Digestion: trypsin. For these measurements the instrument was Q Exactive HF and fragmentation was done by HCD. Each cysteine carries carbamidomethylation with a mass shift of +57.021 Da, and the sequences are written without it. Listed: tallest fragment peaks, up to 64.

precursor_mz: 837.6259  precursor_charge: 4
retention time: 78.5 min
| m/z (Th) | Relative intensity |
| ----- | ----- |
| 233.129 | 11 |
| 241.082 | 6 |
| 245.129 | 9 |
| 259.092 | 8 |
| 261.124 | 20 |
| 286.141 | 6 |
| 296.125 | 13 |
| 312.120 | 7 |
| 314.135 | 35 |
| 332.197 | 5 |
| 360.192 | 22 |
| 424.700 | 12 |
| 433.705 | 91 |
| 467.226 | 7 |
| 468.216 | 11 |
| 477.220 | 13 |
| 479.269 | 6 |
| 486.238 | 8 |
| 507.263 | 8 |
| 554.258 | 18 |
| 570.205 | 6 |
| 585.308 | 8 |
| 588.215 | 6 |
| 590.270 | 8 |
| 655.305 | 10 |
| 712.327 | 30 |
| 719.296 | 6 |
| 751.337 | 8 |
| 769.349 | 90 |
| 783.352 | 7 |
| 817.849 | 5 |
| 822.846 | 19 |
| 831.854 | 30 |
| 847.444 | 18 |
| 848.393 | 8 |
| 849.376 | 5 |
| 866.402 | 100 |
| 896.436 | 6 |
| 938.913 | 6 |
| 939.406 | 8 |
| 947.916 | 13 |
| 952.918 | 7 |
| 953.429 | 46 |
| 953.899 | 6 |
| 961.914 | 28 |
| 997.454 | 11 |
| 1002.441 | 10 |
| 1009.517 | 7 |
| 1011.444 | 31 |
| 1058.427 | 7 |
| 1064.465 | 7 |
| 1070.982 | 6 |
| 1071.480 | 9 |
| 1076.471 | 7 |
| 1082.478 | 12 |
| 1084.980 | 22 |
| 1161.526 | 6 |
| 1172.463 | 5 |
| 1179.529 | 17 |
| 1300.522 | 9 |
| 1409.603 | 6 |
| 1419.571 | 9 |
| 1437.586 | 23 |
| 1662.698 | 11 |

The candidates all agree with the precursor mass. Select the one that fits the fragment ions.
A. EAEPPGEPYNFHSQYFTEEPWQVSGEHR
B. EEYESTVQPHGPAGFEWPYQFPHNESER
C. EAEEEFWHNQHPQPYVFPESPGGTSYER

Option C.

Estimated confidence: 0.98
Peak labels:
PY-CO internal: 233.13
EE-H2O internal: 241.08
FP internal: 245.13
EE internal: 259.09
PY internal: 261.12
PES-H2O internal: 296.13
b3-H2O: 312.12
PES internal: 314.14
PYV internal: 360.19
y8-H2O++: 424.70
y8++: 433.71
y3: 467.23
y9-H2O++: 468.22
y9++: 477.22
PQPY internal: 486.24
PYVF internal: 507.26
y4: 554.26
b5-H2O: 570.21
PQPYV internal: 585.31
b5: 588.22
y11++: 590.27
y5: 655.31
y6: 712.33
b11++: 719.30
y7-H2O: 751.34
y7: 769.35
b13-H2O++: 822.85
b13++: 831.85
y8-H2O: 848.39
y8-NH3: 849.38
y8: 866.40
y9: 953.43
b15++: 961.91
b16-H2O++: 1002.44
b16++: 1011.44
b8: 1058.43
y10-H2O: 1064.47
b17-NH3++: 1076.47
y10: 1082.48
b17++: 1084.98
y11-H2O: 1161.53
b9: 1172.46
y11: 1179.53
b10: 1300.52
b11-H2O: 1419.57
b11: 1437.59
b13: 1662.70